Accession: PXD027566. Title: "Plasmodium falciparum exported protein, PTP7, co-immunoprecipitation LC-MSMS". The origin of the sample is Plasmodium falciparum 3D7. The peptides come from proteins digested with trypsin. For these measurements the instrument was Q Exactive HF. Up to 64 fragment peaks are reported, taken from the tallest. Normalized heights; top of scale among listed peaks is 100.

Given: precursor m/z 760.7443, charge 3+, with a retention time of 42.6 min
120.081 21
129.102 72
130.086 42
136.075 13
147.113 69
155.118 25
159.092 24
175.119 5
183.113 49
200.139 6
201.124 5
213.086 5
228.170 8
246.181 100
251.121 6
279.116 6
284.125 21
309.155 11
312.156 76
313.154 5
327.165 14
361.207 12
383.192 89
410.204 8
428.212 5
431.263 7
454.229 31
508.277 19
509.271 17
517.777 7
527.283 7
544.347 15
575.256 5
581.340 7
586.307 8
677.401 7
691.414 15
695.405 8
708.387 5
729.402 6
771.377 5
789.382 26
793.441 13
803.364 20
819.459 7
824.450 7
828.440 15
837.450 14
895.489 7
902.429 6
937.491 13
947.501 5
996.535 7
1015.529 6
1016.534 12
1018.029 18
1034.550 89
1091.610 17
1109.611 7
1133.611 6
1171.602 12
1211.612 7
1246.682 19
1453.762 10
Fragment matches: 147.113 y1 | 246.181 y2 | 361.207 y3 | 508.277 y4 | 708.387 y6 | 937.491 y8 | 1034.550 y9 | 517.777 y9(2+) | 1171.602 y10 | 586.307 y10(2+) | 183.113 b2 | 312.156 b3 | 383.192 b4 | 454.229 b5 | 695.405 b7 | 824.450 b8 | 895.489 b9 | 996.535 b10 | 1109.611 b11 | 1246.682 b12 | 837.450 b16(2+) | 1018.029 b19(2+) | 129.102 y1-H2O | 130.086 y1-NH3 | 228.170 y2-H2O | 1016.534 y9-H2O | 509.271 y9-NH3(2+) | 677.401 b7-H2O | 1091.610 b11-H2O | 828.440 b16-H2O(2+) | 155.118 a2 | 200.139 AK internal | 201.124 TV internal | 309.155 PTQ-H2O internal | 327.165 PTQ internal | 428.212 PTQT internal | 527.283 PTQTV internal | 120.081 immonium F
Proposed peptide: [Delta:H(2)C(2)]-VGEAAKLEATLHPTQTVFDVK
Estimated confidence: 90%
Alternative assignments: none
Monoisotopic mass: 2279.2161 Da
Precursor error: -2.2 ppm
Matched intensity: 79%
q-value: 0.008
Order not fixed by the main ion series: V1-G2, K6-L7, T14-Q15